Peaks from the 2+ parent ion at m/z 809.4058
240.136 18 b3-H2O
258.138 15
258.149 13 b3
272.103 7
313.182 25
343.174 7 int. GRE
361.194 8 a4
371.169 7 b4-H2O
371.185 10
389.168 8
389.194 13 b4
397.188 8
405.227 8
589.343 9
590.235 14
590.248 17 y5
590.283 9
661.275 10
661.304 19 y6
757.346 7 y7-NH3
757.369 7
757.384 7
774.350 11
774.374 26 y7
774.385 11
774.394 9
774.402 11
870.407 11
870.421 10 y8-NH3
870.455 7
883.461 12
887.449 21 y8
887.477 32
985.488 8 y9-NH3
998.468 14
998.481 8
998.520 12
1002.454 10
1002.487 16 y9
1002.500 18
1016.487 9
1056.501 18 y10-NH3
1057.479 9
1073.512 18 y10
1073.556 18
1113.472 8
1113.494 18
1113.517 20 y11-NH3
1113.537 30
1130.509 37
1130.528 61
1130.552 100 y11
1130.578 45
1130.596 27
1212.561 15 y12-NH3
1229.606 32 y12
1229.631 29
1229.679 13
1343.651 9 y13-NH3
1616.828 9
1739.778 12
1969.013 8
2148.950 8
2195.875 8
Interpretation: VGTMVGADILAGREDN
Confidence: confident
Could also be: none found
PTMs: none; Molecular formula: C66H112N20O25S; Precursor mass error: +8.8 ppm; Share of listed intensity explained: 38%; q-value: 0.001; Protein match: Solute carrier family 35 member F2 (SLC35F2, Q8IXU6); Residues: 175-190; Measured neutral mass: 1616.797 Da

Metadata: The sample was taken from Homo sapiens. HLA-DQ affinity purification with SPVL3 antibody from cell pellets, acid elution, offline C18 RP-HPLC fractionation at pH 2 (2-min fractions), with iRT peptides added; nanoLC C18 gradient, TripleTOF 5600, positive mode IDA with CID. Experimental condition: run type: fraction series; strain: IHW09013; material: HLA-homozygous B lymphoblastoid cells; medium: RPMI with 15% fetal bovine serum and sodium pyruvate; extract: HLA-DQ-bound peptides (SPVL3 antibody affinity eluate); fraction: RP-HPLC fraction 21. Take into account that no protease digestion was applied to these peptides. The data come from TripleTOF 5600.